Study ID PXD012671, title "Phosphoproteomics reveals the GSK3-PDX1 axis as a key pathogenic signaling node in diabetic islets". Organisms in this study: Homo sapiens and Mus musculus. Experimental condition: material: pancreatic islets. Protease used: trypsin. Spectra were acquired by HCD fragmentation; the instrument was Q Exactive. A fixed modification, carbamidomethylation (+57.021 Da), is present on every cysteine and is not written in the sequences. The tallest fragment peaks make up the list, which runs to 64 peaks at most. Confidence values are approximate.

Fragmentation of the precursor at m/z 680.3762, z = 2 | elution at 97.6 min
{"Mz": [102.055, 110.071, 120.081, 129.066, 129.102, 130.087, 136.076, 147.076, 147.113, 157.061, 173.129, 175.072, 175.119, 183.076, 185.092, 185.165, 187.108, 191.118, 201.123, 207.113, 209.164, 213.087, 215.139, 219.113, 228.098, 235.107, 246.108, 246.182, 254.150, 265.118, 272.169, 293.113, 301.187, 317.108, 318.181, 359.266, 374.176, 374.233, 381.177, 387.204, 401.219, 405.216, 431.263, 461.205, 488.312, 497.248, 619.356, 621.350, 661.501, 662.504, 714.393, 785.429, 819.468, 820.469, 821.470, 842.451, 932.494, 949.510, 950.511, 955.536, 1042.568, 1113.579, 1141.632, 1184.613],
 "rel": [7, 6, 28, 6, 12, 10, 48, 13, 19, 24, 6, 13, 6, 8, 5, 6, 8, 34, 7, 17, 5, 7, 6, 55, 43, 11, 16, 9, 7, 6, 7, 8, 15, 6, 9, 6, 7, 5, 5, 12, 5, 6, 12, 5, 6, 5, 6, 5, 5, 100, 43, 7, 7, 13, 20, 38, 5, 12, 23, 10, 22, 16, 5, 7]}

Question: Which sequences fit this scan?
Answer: AFVSLGAPWGGVAK, probability 99%

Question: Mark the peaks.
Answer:
ion	m/z
y1	147.113
y5	431.263
y7	714.393
y8	785.429
y9	842.451
y10	955.536
y11	1042.568
y12	1141.632
b2	219.113
b3	318.181
b4	405.216
y1-H2O	129.102
y1-NH3	130.087
y2-NH3	201.123
b4-H2O	387.204
a2	191.118
internal PWGGV	497.248
immonium F	120.081
Probably co-isolated: SSAYESLMEIVK (2+, m/z 678.84): b2 175.072, b3 246.108, y2 246.182, y3 359.266, y4 488.312, y7 819.468